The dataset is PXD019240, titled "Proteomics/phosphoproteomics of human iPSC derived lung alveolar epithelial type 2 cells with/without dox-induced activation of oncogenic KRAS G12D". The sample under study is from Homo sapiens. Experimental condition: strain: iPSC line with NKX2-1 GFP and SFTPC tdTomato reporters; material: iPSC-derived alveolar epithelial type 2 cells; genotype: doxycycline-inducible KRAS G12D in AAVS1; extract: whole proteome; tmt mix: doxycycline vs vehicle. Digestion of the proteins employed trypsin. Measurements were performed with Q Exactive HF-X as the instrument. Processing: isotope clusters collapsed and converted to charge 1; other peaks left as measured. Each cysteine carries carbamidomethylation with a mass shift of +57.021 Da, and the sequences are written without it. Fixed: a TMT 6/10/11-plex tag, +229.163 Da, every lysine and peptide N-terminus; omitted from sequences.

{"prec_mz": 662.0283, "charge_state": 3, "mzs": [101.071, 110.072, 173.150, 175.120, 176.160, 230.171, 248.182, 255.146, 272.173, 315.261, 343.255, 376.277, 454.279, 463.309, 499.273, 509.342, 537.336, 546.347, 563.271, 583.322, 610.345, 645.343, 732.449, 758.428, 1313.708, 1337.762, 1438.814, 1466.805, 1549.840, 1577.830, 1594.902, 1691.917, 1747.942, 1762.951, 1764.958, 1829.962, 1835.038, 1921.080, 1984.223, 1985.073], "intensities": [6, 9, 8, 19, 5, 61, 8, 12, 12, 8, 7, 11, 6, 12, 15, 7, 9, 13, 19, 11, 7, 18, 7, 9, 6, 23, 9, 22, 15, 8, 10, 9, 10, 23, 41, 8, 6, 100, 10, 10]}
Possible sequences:
- LGHAEQKDEM(ox)VPR (confidence 99%)
Modifications: oxidation on M10 | Chemical formula: C79[13C]8H144N22[15N]2O26S | Theoretical neutral mass: 1983.0613 Da | Precursor error: +0.9 ppm | Share of listed intensity explained: 40% | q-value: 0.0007 | Protein match: Protein RCC2 (RCC2, Q9P258) | Position in protein: 362-374 | Species: Homo sapiens
Annotated peaks: 101.071 [Imm-Q], 110.072 [Imm-H], 175.120 [y1], 230.171 [whole tag], 255.146 [y2-NH3], 272.173 [y2], 315.261 [a1], 343.255 [b1], 454.279 [y4-CH4SO], 509.342 [a3], 537.336 [b3], 583.322 [y5-CH4SO], 1337.762 [b8], 1438.814 [a9], 1466.805 [b9], 1549.840 [b10-CH4SO], 1577.830 [y12-CH4SO]